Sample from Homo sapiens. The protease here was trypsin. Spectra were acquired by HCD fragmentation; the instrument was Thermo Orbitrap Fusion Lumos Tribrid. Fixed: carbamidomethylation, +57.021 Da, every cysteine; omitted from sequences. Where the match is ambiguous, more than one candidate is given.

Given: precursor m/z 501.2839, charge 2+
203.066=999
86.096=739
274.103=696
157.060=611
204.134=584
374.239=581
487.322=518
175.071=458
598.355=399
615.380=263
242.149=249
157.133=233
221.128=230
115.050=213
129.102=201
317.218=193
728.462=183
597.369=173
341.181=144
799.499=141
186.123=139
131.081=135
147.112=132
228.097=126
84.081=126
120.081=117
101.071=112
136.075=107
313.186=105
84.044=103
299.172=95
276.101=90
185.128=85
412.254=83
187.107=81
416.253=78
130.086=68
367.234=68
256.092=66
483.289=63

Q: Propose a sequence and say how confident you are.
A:
1) SDALQLGLGK: 0.99

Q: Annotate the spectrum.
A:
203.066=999 b_2
86.096=739 imm(L/I)
274.103=696 b_3
157.060=611 unassigned
204.134=584 y_2
374.239=581 y_4
487.322=518 y_5
175.071=458 a_2
598.355=399 y_6-17
615.380=263 y_6
242.149=249 internal LQ
157.133=233 internal AL-28
221.128=230 unassigned
115.050=213 unassigned
129.102=201 y_1-18
317.218=193 y_3
728.462=183 y_7
597.369=173 unassigned
341.181=144 unassigned
799.499=141 y_8
186.123=139 y_2-18
131.081=135 unassigned
147.112=132 y_1
228.097=126 unassigned
84.081=126 imm(K-17)
120.081=117 unassigned
101.071=112 imm(Q)
136.075=107 unassigned
313.186=105 internal ALQ
84.044=103 imm(Q-17)
299.172=95 internal QLG
276.101=90 unassigned
185.128=85 internal AL
412.254=83 internal LQLG
187.107=81 y_2-17
416.253=78 unassigned
130.086=68 y_1-17
367.234=68 unassigned
256.092=66 b_3-18
483.289=63 unassigned

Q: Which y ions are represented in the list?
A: y1, y2, y3, y4, y5, y6, y7 and y8.

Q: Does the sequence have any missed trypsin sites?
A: None.

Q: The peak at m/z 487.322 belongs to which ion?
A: The peak at m/z 487.322 is the ion y_5, which here means the last 5 residues (LGLGK), charge 1+.

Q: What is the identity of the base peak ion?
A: The ion at m/z 203.066 is b_2, corresponding to the first 2 residues (SD), charge 1+.